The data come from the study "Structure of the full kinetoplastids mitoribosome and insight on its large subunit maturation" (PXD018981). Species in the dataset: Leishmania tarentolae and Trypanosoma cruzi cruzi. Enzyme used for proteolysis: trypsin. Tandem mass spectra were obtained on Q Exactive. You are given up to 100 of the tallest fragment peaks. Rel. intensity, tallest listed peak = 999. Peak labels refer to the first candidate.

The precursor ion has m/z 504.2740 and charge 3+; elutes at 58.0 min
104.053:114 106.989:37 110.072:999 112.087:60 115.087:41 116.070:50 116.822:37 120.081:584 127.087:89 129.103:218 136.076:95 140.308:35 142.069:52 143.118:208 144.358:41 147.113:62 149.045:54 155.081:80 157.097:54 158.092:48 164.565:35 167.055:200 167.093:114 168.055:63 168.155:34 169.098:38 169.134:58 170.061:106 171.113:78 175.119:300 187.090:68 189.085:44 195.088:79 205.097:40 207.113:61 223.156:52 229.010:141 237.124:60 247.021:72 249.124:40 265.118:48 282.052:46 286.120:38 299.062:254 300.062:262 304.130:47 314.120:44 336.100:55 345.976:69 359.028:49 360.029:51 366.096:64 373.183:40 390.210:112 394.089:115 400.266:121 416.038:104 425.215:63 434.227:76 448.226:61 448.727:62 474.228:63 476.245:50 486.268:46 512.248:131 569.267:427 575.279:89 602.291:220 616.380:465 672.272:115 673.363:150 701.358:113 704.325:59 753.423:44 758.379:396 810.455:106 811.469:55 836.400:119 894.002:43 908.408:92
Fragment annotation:
175.119	y1
390.210	y3
616.380	y5
753.423	y6
810.455	y7
474.228	b4
602.291	b6
701.358	b7
758.379	b8
448.226	b9²⁺
158.092	y1-NH3
373.183	y3-NH3
486.268	y4-NH3
673.363	a7
110.072	imm(H)
112.087	imm(R-NH3)
448.727	b9²⁺ iso1
Best candidate: RSTEAGVGHLLTNR 99%
Mods: none
Molecular formula: C62H107N23O21
Theoretical neutral mass: 1509.8012 Da
Error: -0.7 ppm
Bonds covered: 7 of 13
From protein: Uncharacterized protein (LtaPh_2719700, A0A640KKQ5)
Protein positions: 479-492
Species: Leishmania tarentolae
Order not shown by the fragments: R1-E4, A5-G6, T12-N13